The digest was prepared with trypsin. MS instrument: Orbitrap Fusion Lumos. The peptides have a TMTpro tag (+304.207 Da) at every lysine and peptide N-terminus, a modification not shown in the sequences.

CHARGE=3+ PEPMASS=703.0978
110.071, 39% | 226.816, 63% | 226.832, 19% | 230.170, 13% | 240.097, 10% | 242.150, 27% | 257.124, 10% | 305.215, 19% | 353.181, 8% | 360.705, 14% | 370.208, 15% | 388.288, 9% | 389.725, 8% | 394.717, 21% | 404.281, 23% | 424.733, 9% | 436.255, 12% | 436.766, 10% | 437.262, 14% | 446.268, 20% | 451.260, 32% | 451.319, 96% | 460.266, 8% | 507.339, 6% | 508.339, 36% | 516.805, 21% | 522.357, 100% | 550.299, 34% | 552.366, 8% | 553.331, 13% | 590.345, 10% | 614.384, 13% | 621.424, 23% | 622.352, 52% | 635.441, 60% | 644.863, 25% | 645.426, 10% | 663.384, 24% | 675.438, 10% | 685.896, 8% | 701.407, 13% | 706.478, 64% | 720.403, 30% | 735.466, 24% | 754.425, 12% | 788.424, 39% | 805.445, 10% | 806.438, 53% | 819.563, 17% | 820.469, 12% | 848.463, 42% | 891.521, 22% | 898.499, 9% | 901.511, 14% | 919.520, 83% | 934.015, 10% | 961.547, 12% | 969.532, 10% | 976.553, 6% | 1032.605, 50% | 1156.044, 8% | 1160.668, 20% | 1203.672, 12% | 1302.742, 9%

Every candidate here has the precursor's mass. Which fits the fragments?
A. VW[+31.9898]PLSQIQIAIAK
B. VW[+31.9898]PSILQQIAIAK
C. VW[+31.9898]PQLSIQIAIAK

Candidate B: VW[+31.9898]PSILQQIAIAK. b and y ion matches: 9 for A, 11 for B and 8 for C.

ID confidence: very likely, 90%
Marked peaks: y1 at 451.319; y2 at 522.357; y3 at 635.441; y4 at 706.478; y5 at 819.563; b1 at 404.281; b2 at 622.352; b4 at 806.438; b5 at 919.520; b6 at 1032.605; b7 at 1160.668; b4-H2O at 788.424; b5-H2O at 901.511; a5 at 891.521; internal-LQ at 242.150; internal-QQ at 257.124; internal-LQQ at 370.208; whole tag at 305.215